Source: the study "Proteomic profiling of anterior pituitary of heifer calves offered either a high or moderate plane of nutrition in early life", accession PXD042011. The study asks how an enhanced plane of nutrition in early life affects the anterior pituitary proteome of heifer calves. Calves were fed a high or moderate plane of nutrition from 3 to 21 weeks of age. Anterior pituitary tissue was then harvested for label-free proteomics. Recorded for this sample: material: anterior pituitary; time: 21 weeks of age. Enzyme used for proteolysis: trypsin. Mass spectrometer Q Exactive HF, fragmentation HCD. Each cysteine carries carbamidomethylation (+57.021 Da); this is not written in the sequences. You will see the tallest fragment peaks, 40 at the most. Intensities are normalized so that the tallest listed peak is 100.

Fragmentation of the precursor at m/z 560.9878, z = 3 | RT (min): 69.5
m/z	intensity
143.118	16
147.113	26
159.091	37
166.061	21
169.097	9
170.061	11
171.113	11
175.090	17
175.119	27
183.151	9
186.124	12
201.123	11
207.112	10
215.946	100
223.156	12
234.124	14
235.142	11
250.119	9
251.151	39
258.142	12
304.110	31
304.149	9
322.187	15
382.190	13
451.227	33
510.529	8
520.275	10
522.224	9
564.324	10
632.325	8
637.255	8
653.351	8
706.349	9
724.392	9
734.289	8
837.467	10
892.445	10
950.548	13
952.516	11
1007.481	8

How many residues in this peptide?
14 residues.

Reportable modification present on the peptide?
The answer is no.

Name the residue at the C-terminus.
It is lysine (K).

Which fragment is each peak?
251.15	b2
147.11	y1
950.55	y8
223.16	a2
837.47	y7
724.39	y6
632.33	b5
653.35	y5

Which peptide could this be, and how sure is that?
IHPFHVLIALETYK - almost certain

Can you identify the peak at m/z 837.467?
At m/z 837.467 the ion is y7, which denotes the last 7 residues (IALETYK), charge 1+.

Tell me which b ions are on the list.
b2 and b5.

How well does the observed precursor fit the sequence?
The theoretical value, m/z 560.9872, yields a relative error of +1.0 ppm.

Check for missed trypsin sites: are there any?
Zero.